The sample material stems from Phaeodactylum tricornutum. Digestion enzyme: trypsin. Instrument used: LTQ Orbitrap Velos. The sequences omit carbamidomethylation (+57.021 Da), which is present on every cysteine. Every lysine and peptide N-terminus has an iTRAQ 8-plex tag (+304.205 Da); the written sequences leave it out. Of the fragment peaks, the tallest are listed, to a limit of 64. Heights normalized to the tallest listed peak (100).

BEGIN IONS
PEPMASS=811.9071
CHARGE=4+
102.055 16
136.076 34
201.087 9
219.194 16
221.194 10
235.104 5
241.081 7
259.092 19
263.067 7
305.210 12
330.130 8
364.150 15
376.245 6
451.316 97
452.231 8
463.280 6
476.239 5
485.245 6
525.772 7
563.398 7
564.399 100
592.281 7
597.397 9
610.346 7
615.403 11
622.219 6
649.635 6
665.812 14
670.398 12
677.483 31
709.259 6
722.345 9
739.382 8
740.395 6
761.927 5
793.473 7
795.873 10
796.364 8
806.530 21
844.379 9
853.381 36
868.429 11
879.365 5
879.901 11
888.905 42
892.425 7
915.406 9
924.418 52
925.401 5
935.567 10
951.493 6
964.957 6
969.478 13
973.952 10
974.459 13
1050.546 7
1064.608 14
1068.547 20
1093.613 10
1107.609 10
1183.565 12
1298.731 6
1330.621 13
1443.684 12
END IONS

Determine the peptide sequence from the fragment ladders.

For the precursor at m/z 811.9071 in charge state 4+, the neutral mass is 3243.599 Da.

y series read C-terminus first; origin at water plus a proton (19.018):
y1 451.316: +432.298 = K(+304.21)
y2 564.399: +113.083 = L/I
y3 677.483: +113.084 = L/I
y4 806.530: +129.047 = E
y5 935.567: +129.037 = E
y6 1064.608: +129.041 = E
Taking the last y ion from MH+ leaves 2180.00 = a stretch of undetermined residues

The b-ion series, read from the N-terminus, with a start of 1.007 (one proton):
b1 376.245: +375.238 = A with the terminal +304.21
b2 463.280: +87.035 = S
b3 610.346: +147.066 = F
b4 739.382: +129.036 = E
b5 868.429: +129.047 = E
b6 969.478: +101.049 = T
b7 1068.547: +99.069 = V
b8 1183.565: +115.018 = D
b10 1443.684: +260.119 = a gap consistent with L/I + M(+15.99), or P + Y

Given the precursor mass, the b ion at 1443.684 and the y ion at 1064.608 break bonds that are 737.32 apart: a stretch of undetermined residues

So far the sequence reads ASFEETVD[gap 260.119][gap 737.32]EEELLK, with masses in place of the unread parts. I and L are not distinguished.

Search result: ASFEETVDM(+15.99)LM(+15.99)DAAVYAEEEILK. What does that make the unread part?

M(+15.99)L accounts for the 260.119 gap (calc. 260.119).
M(+15.99)DAAVYA accounts for the 737.32 gap (calc. 737.305).
The whole peptide comes to 3243.603 Da, against 3243.599 measured.

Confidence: near certain, 99%
Peak annotations: 451.316 y1, 564.399 y2, 677.483 y3, 806.530 y4, 935.567 y5, 1064.608 y6, 376.245 b1, 463.280 b2, 610.346 b3, 739.382 b4, 868.429 b5, 969.478 b6, 1068.547 b7, 1183.565 b8, 1330.621 b9, 1443.684 b10, 1050.546 b7-H2O, 201.087 AE internal, 241.081 EE-H2O internal, 259.092 EE internal, 263.067 DM(+15.99) internal, 330.130 AEE internal, 364.150 SFE internal, 102.055 imm. E, 136.076 imm. Y, 305.210 tag ion